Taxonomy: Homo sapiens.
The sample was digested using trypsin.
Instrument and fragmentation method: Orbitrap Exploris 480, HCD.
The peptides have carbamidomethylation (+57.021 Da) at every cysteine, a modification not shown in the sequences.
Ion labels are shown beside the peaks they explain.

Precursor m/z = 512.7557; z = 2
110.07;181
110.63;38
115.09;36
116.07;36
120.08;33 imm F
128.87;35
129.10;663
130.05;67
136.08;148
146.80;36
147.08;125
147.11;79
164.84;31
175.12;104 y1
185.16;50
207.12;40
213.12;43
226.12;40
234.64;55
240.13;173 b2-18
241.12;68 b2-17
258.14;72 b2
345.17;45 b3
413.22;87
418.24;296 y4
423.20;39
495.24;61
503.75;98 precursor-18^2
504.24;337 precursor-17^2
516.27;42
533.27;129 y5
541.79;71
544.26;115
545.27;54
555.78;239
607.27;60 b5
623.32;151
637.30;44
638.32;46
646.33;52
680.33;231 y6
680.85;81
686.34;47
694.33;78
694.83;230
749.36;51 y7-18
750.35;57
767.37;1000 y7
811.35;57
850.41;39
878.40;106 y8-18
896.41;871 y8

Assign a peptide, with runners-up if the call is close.
1. KESFDGSVR (almost certain, 99%)

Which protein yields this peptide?
Nucleolin (NCL, P19338), residues 589 to 597.